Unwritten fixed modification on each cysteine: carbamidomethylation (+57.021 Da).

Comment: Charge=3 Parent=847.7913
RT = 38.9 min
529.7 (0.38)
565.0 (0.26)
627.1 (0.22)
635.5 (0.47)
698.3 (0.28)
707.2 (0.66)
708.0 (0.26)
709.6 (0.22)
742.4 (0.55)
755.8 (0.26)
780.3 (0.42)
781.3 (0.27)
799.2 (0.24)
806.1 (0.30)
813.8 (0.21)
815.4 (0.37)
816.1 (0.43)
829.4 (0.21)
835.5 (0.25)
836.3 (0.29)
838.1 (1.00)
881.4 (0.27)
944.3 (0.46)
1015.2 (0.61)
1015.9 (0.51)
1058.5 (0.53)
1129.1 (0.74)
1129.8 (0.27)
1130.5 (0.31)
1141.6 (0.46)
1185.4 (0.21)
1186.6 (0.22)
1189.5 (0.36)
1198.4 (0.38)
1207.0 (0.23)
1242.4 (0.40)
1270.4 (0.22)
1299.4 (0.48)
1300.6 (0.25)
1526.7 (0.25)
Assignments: 944.3 is y8, 1015.2 is y9, 1185.4 is y11, 1299.4 is y12, 742.4 is y14++, 881.4 is y16++, 780.3 is b7, 1058.5 is b9, 529.7 is b9++, 1242.4 is b11, 1526.7 is b14, 1141.6 is b21++, 1198.4 is b22++, 565.0 is b10++ or y10++, 707.2 is b13++ or y13++, 799.2 is b15++ or b22+++, 781.3 is b7 isotope, 1300.6 is y12 isotope
Proposed peptide: RIPANIDYDAINGIANEAKQNLK
Assignment confidence: probable, 90%
Molecular formula: C110H181N33O36
Precursor mass error: +6.8 ppm
Intensity explained: 48%
Backbone bonds with an ion: 8 of 22
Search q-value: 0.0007
Measured neutral mass: 2540.352 Da
Residues whose order the peaks leave open: R1-D7, Y8-D9, A10-I11, G13-I14, N16-N21

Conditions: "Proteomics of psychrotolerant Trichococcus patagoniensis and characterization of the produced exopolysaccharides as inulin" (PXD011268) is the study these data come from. Sample from Trichococcus patagoniensis. The sample: strain: DSM 18806T; material: cells; treatment: growth at 0 °C; extract: French press lysate, in-gel tryptic digest; fraction: gel slice b. The proteins were cleaved with trypsin. Spectra from LTQ Orbitrap, fragmentation method CID. Fragment m/z values are accurate only to about 0.5.